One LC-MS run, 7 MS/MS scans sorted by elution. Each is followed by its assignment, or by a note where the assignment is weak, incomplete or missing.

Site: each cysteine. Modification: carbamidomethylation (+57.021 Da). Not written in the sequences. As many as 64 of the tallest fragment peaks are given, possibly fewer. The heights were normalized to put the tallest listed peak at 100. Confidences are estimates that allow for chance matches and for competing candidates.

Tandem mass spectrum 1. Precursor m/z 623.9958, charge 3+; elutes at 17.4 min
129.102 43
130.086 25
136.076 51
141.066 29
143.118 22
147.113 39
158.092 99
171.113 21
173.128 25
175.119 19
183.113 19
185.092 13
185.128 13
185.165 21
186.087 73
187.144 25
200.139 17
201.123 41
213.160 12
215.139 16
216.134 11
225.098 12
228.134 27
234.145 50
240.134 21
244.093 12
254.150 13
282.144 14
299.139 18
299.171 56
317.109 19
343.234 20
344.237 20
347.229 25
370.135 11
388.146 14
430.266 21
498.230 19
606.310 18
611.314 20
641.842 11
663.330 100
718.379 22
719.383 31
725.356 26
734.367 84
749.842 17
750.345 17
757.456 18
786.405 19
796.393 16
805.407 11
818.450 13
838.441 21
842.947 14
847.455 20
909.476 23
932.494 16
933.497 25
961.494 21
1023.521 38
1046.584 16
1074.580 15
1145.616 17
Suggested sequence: NAVSTNHAINLAGGSDISK via the M+1 peak
Confidence: probable
Identified fragments:
129.102 43 y1-H2O
130.086 25 y1-NH3
136.076 51 n/a
141.066 29 n/a
143.118 22 n/a
147.113 39 y1
158.092 99 a2
171.113 21 n/a
173.128 25 n/a
175.119 19 n/a
183.113 19 n/a
185.092 13 n/a
185.128 13 n/a
185.165 21 n/a
186.087 73 b2
187.144 25 n/a
200.139 17 n/a
201.123 41 n/a
213.160 12 n/a
215.139 16 n/a
216.134 11 y2-H2O
225.098 12 n/a
228.134 27 n/a
234.145 50 y2
240.134 21 n/a
244.093 12 n/a
254.150 13 n/a
282.144 14 n/a
299.139 18 n/a
299.171 56 int AIN
317.109 19 int GGSD
343.234 20 n/a
344.237 20 n/a
347.229 25 y3
370.135 11 n/a
388.146 14 n/a
430.266 21 n/a
498.230 19 n/a
606.310 18 y6
611.314 20 n/a
641.842 11 y13²⁺
663.330 100 y7
718.379 22 n/a
719.383 31 n/a
725.356 26 n/a
734.367 84 y8
749.842 17 n/a
750.345 17 n/a
757.456 18 n/a
786.405 19 n/a
796.393 16 n/a
805.407 11 n/a
818.450 13 n/a
838.441 21 n/a
842.947 14 n/a
847.455 20 y9
909.476 23 n/a
932.494 16 n/a
933.497 25 n/a
961.494 21 y10
1023.521 38 n/a
1046.584 16 n/a
1074.580 15 y11
1145.616 17 y12

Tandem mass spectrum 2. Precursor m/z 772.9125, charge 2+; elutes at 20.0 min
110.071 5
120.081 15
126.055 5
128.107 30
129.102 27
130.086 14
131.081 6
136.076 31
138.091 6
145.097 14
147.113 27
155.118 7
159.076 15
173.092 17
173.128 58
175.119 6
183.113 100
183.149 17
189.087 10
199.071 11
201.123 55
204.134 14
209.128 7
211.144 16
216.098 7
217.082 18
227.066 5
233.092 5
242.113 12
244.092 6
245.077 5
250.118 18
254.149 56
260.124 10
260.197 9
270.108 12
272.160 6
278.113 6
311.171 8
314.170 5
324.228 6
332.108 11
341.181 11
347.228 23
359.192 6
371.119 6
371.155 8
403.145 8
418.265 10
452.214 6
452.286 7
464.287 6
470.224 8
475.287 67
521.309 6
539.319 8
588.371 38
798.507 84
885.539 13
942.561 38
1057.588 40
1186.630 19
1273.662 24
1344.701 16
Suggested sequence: none found

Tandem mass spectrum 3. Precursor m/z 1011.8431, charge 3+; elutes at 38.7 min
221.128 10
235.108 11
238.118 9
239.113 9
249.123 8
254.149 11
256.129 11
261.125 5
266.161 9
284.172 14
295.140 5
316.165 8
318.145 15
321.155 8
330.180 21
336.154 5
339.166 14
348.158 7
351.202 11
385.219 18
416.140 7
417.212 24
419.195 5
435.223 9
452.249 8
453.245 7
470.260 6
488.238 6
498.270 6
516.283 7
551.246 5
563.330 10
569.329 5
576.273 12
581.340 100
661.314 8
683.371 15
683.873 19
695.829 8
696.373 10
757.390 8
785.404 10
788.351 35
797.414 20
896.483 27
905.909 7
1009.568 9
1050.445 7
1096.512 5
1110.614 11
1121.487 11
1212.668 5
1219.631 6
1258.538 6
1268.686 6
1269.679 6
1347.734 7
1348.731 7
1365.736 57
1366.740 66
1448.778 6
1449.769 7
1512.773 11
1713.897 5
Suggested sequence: TNPGGQDAVGAAVSM[+15.9949]DPTRPVKSNDEKFK via the M+1 peak
Confidence: possible
Could also be: TN[+0.9840]PGGQDAVGAAVSM[+15.9949]DPTRPVKSNDEKFK - unlikely
The extra dalton could be deamidation or an isotope peak.
Identified fragments under the best match:
221.128 10 n/a
235.108 11 n/a
238.118 9 n/a
239.113 9 n/a
249.123 8 n/a
254.149 11 n/a
256.129 11 n/a
261.125 5 n/a
266.161 9 n/a
284.172 14 n/a
295.140 5 b3-H2O
316.165 8 n/a
318.145 15 n/a
321.155 8 n/a
330.180 21 n/a
336.154 5 n/a
339.166 14 n/a
348.158 7 n/a
351.202 11 n/a
385.219 18 n/a
416.140 7 n/a
417.212 24 n/a
419.195 5 n/a
435.223 9 n/a
452.249 8 n/a
453.245 7 n/a
470.260 6 n/a
488.238 6 n/a
498.270 6 y8²⁺
516.283 7 n/a
551.246 5 n/a
563.330 10 n/a
569.329 5 n/a
576.273 12 n/a
581.340 100 n/a
661.314 8 n/a
683.371 15 n/a
683.873 19 n/a
695.829 8 n/a
696.373 10 n/a
757.390 8 n/a
785.404 10 n/a
788.351 35 n/a
797.414 20 n/a
896.483 27 n/a
905.909 7 n/a
1009.568 9 n/a
1050.445 7 n/a
1096.512 5 n/a
1110.614 11 n/a
1121.487 11 n/a
1212.668 5 n/a
1219.631 6 n/a
1258.538 6 n/a
1268.686 6 n/a
1269.679 6 n/a
1347.734 7 y11
1348.731 7 y11 iso1
1365.736 57 n/a
1366.740 66 n/a
1448.778 6 y12
1449.769 7 y12 iso1
1512.773 11 n/a
1713.897 5 n/a

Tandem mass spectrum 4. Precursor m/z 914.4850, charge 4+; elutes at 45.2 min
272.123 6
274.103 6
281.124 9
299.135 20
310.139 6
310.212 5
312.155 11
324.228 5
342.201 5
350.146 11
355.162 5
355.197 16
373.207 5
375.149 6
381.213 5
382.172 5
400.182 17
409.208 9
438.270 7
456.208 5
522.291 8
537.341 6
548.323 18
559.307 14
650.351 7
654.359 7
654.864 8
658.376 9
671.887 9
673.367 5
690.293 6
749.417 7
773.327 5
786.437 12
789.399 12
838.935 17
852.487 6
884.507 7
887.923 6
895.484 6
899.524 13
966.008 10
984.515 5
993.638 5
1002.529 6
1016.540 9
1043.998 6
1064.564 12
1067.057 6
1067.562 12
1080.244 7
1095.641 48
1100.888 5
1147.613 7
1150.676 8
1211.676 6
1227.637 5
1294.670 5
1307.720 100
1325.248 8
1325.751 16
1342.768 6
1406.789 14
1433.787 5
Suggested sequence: NTTTGDSLTDPDHPLILESLKVPDPVIQVSVEPK
Confidence: probable
Identified fragments:
272.123 6 n/a
274.103 6 int TGD
281.124 9 n/a
299.135 20 b3-H2O
310.139 6 int PDP
310.212 5 int PVI
312.155 11 int VPD
324.228 5 int PLI
342.201 5 n/a
350.146 11 int PDH
355.162 5 n/a
355.197 16 y3-H2O
373.207 5 y3
375.149 6 int TTGD
381.213 5 n/a
382.172 5 n/a
400.182 17 b4-H2O
409.208 9 int VPDP
438.270 7 int PVIQ
456.208 5 n/a
522.291 8 int PDPVI
537.341 6 int PVIQV
548.323 18 y10²⁺
559.307 14 y5
650.351 7 int PDPVIQ
654.359 7 y12²⁺
654.864 8 y12²⁺ iso1
658.376 9 y6
671.887 9 n/a
673.367 5 int PDHPLI
690.293 6 n/a
749.417 7 n/a
773.327 5 b8-NH3
786.437 12 y7
789.399 12 n/a
838.935 17 n/a
852.487 6 n/a
884.507 7 n/a
887.923 6 b17-NH3²⁺
895.484 6 n/a
899.524 13 y8
966.008 10 n/a
984.515 5 n/a
993.638 5 n/a
1002.529 6 n/a
1016.540 9 n/a
1043.998 6 n/a
1064.564 12 n/a
1067.057 6 n/a
1067.562 12 n/a
1080.244 7 n/a
1095.641 48 y10
1100.888 5 n/a
1147.613 7 n/a
1150.676 8 y21²⁺
1211.676 6 n/a
1227.637 5 n/a
1294.670 5 n/a
1307.720 100 y12
1325.248 8 y24²⁺
1325.751 16 y24²⁺ iso1
1342.768 6 n/a
1406.789 14 y13
1433.787 5 n/a

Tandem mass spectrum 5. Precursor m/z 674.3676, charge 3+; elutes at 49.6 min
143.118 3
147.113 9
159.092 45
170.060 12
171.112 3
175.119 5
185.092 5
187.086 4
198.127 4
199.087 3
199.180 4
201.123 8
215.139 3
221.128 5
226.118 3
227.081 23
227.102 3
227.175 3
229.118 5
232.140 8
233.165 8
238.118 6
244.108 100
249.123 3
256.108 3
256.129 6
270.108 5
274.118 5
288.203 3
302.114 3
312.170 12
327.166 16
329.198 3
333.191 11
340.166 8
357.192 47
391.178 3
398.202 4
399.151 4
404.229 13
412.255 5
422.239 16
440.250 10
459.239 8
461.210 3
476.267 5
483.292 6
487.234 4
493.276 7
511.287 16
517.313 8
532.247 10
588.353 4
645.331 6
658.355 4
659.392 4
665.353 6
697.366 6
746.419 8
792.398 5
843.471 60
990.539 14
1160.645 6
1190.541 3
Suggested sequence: FAKGNRWGLFPSAALAWK via the M+1 peak
Confidence: probable
Identified fragments:
143.118 3 n/a
147.113 9 y1
159.092 45 immonium W
170.060 12 n/a
171.112 3 n/a
175.119 5 n/a
185.092 5 n/a
187.086 4 n/a
198.127 4 n/a
199.087 3 n/a
199.180 4 n/a
201.123 8 n/a
215.139 3 n/a
221.128 5 n/a
226.118 3 n/a
227.081 23 n/a
227.102 3 n/a
227.175 3 n/a
229.118 5 n/a
232.140 8 n/a
233.165 8 n/a
238.118 6 int PSA-H2O
244.108 100 n/a
249.123 3 n/a
256.108 3 n/a
256.129 6 int PSA
270.108 5 n/a
274.118 5 n/a
288.203 3 n/a
302.114 3 n/a
312.170 12 n/a
327.166 16 int PSAA
329.198 3 b3-H2O
333.191 11 y2
340.166 8 n/a
357.192 47 int WGL
391.178 3 n/a
398.202 4 n/a
399.151 4 n/a
404.229 13 b4
412.255 5 n/a
422.239 16 y8²⁺
440.250 10 int PSAAL
459.239 8 b8²⁺
461.210 3 n/a
476.267 5 n/a
483.292 6 n/a
487.234 4 n/a
493.276 7 n/a
511.287 16 int PSAALA
517.313 8 y4
532.247 10 n/a
588.353 4 y5
645.331 6 n/a
658.355 4 n/a
659.392 4 y6
665.353 6 y12-NH3²⁺
697.366 6 n/a
746.419 8 y7
792.398 5 n/a
843.471 60 y8
990.539 14 y9
1160.645 6 y11
1190.541 3 n/a

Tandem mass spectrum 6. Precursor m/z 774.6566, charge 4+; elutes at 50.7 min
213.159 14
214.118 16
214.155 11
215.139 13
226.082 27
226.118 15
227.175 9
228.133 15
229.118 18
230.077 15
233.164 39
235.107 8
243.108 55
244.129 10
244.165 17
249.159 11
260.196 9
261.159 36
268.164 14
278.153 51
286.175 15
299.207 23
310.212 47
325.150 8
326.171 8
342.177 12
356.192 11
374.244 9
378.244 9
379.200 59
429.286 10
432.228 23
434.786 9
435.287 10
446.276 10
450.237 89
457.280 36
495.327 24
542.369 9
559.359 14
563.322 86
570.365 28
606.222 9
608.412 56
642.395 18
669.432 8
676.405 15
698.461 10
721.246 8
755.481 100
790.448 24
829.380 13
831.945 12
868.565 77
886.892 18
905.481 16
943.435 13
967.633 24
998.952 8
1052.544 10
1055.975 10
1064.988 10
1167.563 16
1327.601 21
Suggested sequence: LGKPVIFLVNQLDSDKCDFDNIIATMK via the M+1 peak
Confidence: probable
Could also be: LGKPVIFLVN[+0.9840]QLDSDKCDFDNIIATMK - unlikely
The extra dalton could be deamidation or an isotope peak.
Identified fragments under the best match:
213.159 14 int VI
214.118 16 int VN
214.155 11 n/a
215.139 13 n/a
226.082 27 n/a
226.118 15 n/a
227.175 9 int II
228.133 15 int NI
229.118 18 int LD
230.077 15 int DN
233.164 39 int IF-CO
235.107 8 n/a
243.108 55 int NQ
244.129 10 int DK
244.165 17 n/a
249.159 11 n/a
260.196 9 n/a
261.159 36 int IF
268.164 14 int IAT-H2O
278.153 51 y2
286.175 15 int IAT
299.207 23 b3
310.212 47 int PVI
325.150 8 n/a
326.171 8 n/a
342.177 12 int VNQ
356.192 11 int NQL
374.244 9 int IFL
378.244 9 b7²⁺
379.200 59 y3
429.286 10 n/a
432.228 23 y4-H2O
434.786 9 b8²⁺
435.287 10 b8²⁺ iso1
446.276 10 n/a
450.237 89 y4
457.280 36 int PVIF
495.327 24 b5
542.369 9 n/a
559.359 14 n/a
563.322 86 y5
570.365 28 int PVIFL
606.222 9 n/a
608.412 56 b6
642.395 18 n/a
669.432 8 int PVIFLV
676.405 15 y6
698.461 10 n/a
721.246 8 n/a
755.481 100 b7
790.448 24 y7
829.380 13 y14²⁺
831.945 12 n/a
868.565 77 b8
886.892 18 y15²⁺
905.481 16 y8
943.435 13 y16²⁺
967.633 24 b9
998.952 8 y17-NH3²⁺
1052.544 10 y9
1055.975 10 y18-NH3²⁺
1064.988 10 n/a
1167.563 16 y10
1327.601 21 y11

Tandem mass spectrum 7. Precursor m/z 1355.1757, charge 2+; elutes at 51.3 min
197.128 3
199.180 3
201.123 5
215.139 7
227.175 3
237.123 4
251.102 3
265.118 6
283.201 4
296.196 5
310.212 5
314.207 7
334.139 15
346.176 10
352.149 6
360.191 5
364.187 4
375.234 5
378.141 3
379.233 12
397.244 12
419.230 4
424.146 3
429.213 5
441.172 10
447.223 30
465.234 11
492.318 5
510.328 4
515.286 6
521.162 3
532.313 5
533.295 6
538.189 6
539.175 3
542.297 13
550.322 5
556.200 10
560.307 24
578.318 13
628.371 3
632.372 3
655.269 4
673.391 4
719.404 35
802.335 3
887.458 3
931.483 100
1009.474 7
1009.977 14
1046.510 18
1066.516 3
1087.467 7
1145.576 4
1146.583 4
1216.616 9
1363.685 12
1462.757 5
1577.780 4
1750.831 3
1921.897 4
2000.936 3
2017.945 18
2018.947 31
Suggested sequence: ITYSLLPGNGDDVFAVDPDSGTVTVR via the M+1 peak
Confidence: likely
Could also be: ITYSLLPGN[+0.9840]GDDVFAVDPDSGTVTVR - unlikely
The extra dalton could be deamidation or an isotope peak.
Identified fragments under the best match:
197.128 3 b2-H2O
199.180 3 int LL-CO
201.123 5 int SL
215.139 7 b2
227.175 3 int LL
237.123 4 int TY-CO
251.102 3 int YS
265.118 6 int TY
283.201 4 n/a
296.196 5 int SLL-H2O
310.212 5 n/a
314.207 7 int SLL
334.139 15 int TYS-H2O
346.176 10 int YSL-H2O
352.149 6 int TYS
360.191 5 b3-H2O
364.187 4 int YSL
375.234 5 y3
378.141 3 n/a
379.233 12 n/a
397.244 12 n/a
419.230 4 n/a
424.146 3 n/a
429.213 5 n/a
441.172 10 int PGNGD
447.223 30 b4-H2O
465.234 11 b4
492.318 5 n/a
510.328 4 n/a
515.286 6 n/a
521.162 3 n/a
532.313 5 n/a
533.295 6 n/a
538.189 6 n/a
539.175 3 n/a
542.297 13 n/a
550.322 5 a5
556.200 10 int PGNGDD
560.307 24 b5-H2O
578.318 13 b5
628.371 3 n/a
632.372 3 y6
655.269 4 n/a
673.391 4 b6-H2O
719.404 35 y7
802.335 3 n/a
887.458 3 n/a
931.483 100 y9
1009.474 7 y20²⁺
1009.977 14 y20²⁺ iso1
1046.510 18 y10
1066.516 3 n/a
1087.467 7 n/a
1145.576 4 y11
1146.583 4 y11 iso1
1216.616 9 y12
1363.685 12 y13
1462.757 5 y14
1577.780 4 y15
1750.831 3 n/a
1921.897 4 n/a
2000.936 3 n/a
2017.945 18 y20
2018.947 31 y20 iso1

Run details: The peptides come from proteins digested with trypsin. Acquisition: HCD on Q Exactive.